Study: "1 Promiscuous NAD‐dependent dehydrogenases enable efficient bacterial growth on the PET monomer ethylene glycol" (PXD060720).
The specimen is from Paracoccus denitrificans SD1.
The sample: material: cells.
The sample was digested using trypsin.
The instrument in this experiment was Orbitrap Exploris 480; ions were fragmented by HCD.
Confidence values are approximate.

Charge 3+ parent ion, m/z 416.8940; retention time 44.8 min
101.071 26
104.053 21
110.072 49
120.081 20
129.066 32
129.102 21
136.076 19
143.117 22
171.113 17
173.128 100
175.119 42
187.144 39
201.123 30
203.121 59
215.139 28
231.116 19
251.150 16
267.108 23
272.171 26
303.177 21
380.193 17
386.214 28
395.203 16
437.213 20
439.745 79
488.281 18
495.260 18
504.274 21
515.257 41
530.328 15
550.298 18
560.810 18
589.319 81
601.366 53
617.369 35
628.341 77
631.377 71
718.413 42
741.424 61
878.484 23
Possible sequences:
1. AGLEHLLENPR [99%]
PTMs: none; Precursor error: -1.7 ppm; Explained intensity: 52%; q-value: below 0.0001; Taxon: Paracoccus denitrificans; Observed mass: 1247.660 Da
Assigned peaks: a2 at 101.071, immonium H at 110.072, b2 at 129.066, int. GL-CO at 143.117, int. GL at 171.113, y1 at 175.119, int. HL at 251.150, int. EH at 267.108, y2 at 272.171, int. LEH at 380.193, y3 at 386.214, int. GLEH at 437.213, y7^2+ at 439.745, y8-H2O^2+ at 495.260, y4 at 515.257, y9^2+ at 560.810, y10^2+ at 589.319, y5 at 628.341, y6 at 741.424, y7 at 878.484